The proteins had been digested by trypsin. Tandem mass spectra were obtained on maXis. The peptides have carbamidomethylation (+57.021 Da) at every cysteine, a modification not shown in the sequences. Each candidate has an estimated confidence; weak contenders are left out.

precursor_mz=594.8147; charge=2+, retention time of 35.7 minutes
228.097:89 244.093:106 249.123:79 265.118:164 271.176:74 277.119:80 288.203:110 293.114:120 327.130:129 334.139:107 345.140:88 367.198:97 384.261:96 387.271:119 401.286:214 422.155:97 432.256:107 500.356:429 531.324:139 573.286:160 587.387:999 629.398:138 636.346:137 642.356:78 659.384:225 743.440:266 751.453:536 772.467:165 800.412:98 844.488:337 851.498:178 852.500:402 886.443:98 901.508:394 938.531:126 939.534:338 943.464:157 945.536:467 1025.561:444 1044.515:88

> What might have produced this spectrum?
{"DQTTNELVIR": "high"}

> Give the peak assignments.
288.203 -> y2; 387.271 -> y3; 500.356 -> y4; 629.398 -> y5; 743.440 -> y6; 844.488 -> y7; 945.536 -> y8; 244.093 -> b2; 345.140 -> b3; 271.176 -> y2-NH3; 327.130 -> b3-H2O